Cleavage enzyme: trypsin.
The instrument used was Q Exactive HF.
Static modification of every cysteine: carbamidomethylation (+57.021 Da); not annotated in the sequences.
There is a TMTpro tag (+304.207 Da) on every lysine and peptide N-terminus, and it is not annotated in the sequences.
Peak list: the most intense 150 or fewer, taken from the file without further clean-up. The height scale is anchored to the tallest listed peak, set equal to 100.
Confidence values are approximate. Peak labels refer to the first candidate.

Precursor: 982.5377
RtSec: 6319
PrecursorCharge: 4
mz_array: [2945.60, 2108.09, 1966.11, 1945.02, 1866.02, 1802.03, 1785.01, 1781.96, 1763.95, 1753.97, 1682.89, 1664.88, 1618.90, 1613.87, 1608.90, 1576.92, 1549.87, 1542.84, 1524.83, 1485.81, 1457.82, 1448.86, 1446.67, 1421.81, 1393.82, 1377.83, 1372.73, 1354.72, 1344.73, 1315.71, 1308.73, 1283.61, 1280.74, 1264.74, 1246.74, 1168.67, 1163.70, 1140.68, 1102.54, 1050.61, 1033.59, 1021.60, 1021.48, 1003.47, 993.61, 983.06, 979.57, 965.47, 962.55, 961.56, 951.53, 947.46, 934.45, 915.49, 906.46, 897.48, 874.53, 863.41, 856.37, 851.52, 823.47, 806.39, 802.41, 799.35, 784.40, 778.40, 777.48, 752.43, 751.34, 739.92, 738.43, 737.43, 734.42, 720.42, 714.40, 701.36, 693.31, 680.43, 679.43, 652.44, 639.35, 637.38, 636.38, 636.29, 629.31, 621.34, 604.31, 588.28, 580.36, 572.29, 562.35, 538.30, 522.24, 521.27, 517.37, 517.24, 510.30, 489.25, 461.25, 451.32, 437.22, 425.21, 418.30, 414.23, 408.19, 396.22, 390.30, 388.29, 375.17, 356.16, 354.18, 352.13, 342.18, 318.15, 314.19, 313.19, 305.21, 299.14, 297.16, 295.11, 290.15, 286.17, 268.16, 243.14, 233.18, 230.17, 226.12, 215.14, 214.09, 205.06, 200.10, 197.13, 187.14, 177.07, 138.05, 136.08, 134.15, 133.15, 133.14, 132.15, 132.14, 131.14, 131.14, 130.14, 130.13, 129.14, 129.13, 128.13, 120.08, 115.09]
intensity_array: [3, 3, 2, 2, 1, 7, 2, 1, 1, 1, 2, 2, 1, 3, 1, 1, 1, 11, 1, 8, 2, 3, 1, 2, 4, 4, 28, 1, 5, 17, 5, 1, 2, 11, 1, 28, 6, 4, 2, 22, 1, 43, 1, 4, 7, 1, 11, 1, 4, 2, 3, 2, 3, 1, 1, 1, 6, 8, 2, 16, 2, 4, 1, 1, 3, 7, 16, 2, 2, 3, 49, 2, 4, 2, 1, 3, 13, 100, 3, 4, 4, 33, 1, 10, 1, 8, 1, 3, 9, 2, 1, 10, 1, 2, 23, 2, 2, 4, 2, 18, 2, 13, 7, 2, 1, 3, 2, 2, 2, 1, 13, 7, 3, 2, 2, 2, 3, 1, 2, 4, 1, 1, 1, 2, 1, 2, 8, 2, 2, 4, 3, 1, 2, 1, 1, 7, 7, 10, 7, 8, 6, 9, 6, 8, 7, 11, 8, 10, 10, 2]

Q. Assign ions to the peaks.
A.
* 451.32 = y1
* 580.36 = y2
* 637.38 = y3
* 738.43 = y4
* 851.52 = y5
* 979.57 = y6
* 1050.61 = y7
* 1163.70 = y8
* 1264.74 = y9
* 1377.83 = y10
* 1448.86 = y11
* 1576.92 = y12
* 1802.03 = y14
* 418.30 = b1
* 517.37 = b2
* 680.43 = b3
* 777.48 = b4
* 874.53 = b5
* 1021.60 = b6
* 1168.67 = b7
* 1315.71 = b8
* 1372.73 = b9
* 1485.81 = b10
* 1542.84 = b11
* 1613.87 = b12
* 562.35 = y2-H2O
* 720.42 = y4-H2O
* 961.56 = y6-H2O
* 962.55 = y6-NH3
* 1033.59 = y7-NH3
* 1246.74 = y9-H2O
* 1785.01 = y14-NH3
* 1308.73 = b9-CH4SO
* 1354.72 = b9-H2O
* 1421.81 = b10-CH4SO
* 1524.83 = b11-H2O
* 1549.87 = b12-CH4SO
* 1682.89 = b13-H2O
* 1781.96 = b14-H2O
* 1945.02 = b15-H2O
* 2108.09 = b16-H2O
* 390.30 = a1
* 652.44 = a3
* 993.61 = a6
* 1140.68 = a7
* 1344.73 = a9
* 1457.82 = a10
* 177.07 = internal M[+15.9949]G-CO
* 187.14 = internal IT-CO
* 197.13 = internal IT-H2O
* 200.10 = internal QA
* 205.06 = internal M[+15.9949]G
* 215.14 = internal IT
* 226.12 = internal PQ
* 286.17 = internal AIT
* 295.11 = internal FM[+15.9949]
* 313.19 = internal QAI
* 318.15 = internal M[+15.9949]GL
* 342.18 = internal PPF
* 352.13 = internal FM[+15.9949]G
* 354.18 = internal PQQ
* 375.17 = internal M[+15.9949]GLG
* 414.23 = internal QAIT
* 425.21 = internal PQQA
* 489.25 = internal PPFF
* 517.24 = internal YPQQ
* 538.30 = internal PQQAI
* 636.29 = internal PPFFM[+15.9949]
* 639.35 = internal PQQAIT
* 693.31 = internal PPFFM[+15.9949]G
* 120.08 = imm F
* 136.08 = imm Y
* 305.21 = tag ion
* 128.13 = reporter ion
* 129.13 = reporter ion
* 129.14 = reporter ion
* 130.13 = reporter ion
* 130.14 = reporter ion
* 131.14 = reporter ion
* 131.14 = reporter ion
* 132.14 = reporter ion
* 132.15 = reporter ion
* 133.14 = reporter ion
* 133.15 = reporter ion
* 134.15 = reporter ion

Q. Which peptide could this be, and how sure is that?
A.
  LVYPPFFM[+15.9949]GLGASVYYPQQAITIAQITGEK	0.99

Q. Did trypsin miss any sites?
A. The peptide contains none.

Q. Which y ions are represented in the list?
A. y1, y2, y3, y4, y5, y6, y7, y8, y9, y10, y11, y12 and y14.

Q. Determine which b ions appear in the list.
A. b1, b2, b3, b4, b5, b6, b7, b8, b9, b10, b11 and b12.

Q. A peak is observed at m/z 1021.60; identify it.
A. For m/z 1021.60, the assignment is b6: the first 6 residues (LVYPPF), charge 1+.